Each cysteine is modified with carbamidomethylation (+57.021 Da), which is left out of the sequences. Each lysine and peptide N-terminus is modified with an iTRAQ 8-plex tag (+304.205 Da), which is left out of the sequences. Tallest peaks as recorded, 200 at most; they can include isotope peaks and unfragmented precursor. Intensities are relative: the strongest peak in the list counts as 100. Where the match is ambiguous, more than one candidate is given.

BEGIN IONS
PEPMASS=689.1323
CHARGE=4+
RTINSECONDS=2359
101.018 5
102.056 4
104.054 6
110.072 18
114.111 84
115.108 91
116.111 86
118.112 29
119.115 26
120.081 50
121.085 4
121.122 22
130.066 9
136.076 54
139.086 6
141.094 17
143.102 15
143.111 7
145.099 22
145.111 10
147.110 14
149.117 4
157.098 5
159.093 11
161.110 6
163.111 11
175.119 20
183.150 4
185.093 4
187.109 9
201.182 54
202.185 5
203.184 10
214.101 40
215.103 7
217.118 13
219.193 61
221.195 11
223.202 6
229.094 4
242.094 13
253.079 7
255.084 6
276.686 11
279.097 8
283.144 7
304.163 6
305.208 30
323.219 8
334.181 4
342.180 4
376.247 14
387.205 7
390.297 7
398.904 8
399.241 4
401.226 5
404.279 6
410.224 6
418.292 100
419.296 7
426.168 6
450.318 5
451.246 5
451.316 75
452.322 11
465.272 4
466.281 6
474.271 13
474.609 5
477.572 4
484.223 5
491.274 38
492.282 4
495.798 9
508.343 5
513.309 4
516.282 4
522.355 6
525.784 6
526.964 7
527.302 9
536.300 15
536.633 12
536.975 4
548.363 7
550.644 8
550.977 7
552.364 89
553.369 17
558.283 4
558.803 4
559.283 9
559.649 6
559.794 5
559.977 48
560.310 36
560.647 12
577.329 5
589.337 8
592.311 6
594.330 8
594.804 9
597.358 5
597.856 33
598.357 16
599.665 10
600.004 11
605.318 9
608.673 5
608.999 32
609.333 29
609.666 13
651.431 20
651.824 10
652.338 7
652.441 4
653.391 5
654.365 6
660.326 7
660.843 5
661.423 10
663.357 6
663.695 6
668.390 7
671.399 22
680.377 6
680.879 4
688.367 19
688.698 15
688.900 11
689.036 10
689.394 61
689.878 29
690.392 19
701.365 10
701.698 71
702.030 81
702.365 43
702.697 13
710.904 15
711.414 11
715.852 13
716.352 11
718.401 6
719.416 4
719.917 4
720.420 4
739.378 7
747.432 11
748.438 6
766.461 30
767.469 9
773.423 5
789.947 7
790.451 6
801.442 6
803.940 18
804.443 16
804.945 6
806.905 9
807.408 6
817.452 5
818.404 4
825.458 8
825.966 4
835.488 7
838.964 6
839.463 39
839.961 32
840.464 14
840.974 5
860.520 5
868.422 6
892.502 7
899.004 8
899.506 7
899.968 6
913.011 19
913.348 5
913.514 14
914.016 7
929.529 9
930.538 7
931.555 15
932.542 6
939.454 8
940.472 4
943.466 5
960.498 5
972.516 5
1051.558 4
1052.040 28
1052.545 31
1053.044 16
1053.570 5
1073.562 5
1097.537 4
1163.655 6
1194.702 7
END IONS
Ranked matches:
- ADKRDPEWAFYDVTK (secure, 99%)
PTMs: only the fixed ones
Elemental formula: C105[13C]21H193N30[15N]3O35
Mass error: +1.8 ppm
Explained intensity: 52%
Bonds covered: 11 of 14
Organism: Penaeus vannamei
Precursor neutral mass: 2752.500 Da
Stretches of unproven order: K3-D5, P6-E7
Peak labels: y(1) (451.316); y(2) (552.364); y(2)(2+) (276.686); y(3) (651.431); y(4) (766.461); y(5) (929.529); y(5)(2+) (465.272); b(1) (376.247); b(2) (491.274); b(5) (1194.702); b(5)(2+) (597.856); b(5)(3+) (398.904); b(7)(2+) (710.904); b(7)(3+) (474.271); b(8)(2+) (803.940); b(8)(3+) (536.300); b(9)(2+) (839.463); b(9)(3+) (559.977); b(10)(2+) (913.011); b(10)(3+) (608.999); b(11)(3+) (663.357); b(12)(2+) (1052.040); b(12)(3+) (701.698); b(5)-17(2+) (589.337); internal DV-28 (187.109); internal DV (215.103); internal YD (279.097); internal FYD (426.168); immonium E (102.056); immonium Y (136.076); immonium W (159.093); tag reporter (114.111); tag reporter (115.108); tag reporter (116.111); tag reporter (118.112); tag reporter (119.115); tag reporter (121.122); b(5)(3+) isotope (399.241); y(1) isotope (452.322); b(7)(3+) isotope (474.609); b(2) isotope (492.282); b(8)(3+) isotope (536.633); y(2) isotope (553.369); b(9)(3+) isotope (560.310); b(9)(3+) 2nd isotope (560.647); b(5)(2+) isotope (598.357); b(10)(3+) isotope (609.333); b(10)(3+) 2nd isotope (609.666); b(11)(3+) isotope (663.695); b(12)(3+) isotope (702.030); b(12)(3+) 2nd isotope (702.365); b(12)(3+) 3rd isotope (702.697); y(4) isotope (767.469); b(8)(2+) isotope (804.443); b(8)(2+) 2nd isotope (804.945); b(9)(2+) isotope (839.961); b(9)(2+) 2nd isotope (840.464); b(10)(2+) isotope (913.514); b(10)(2+) 2nd isotope (914.016); y(5) isotope (930.538); b(12)(2+) isotope (1052.545); b(12)(2+) 2nd isotope (1053.044)

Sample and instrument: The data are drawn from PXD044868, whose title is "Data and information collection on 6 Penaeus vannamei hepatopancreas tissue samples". The biological material was derived from Penaeus vannamei. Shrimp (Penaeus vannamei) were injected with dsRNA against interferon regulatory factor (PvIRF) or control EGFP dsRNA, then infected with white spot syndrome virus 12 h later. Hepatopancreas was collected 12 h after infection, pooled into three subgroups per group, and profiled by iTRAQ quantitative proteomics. Recorded for this sample: material: hepatopancreas; treatment: white spot syndrome virus infection; time: 12 h post infection. Digestion protease: trypsin. The experiment used Q Exactive HF as its mass spectrometer.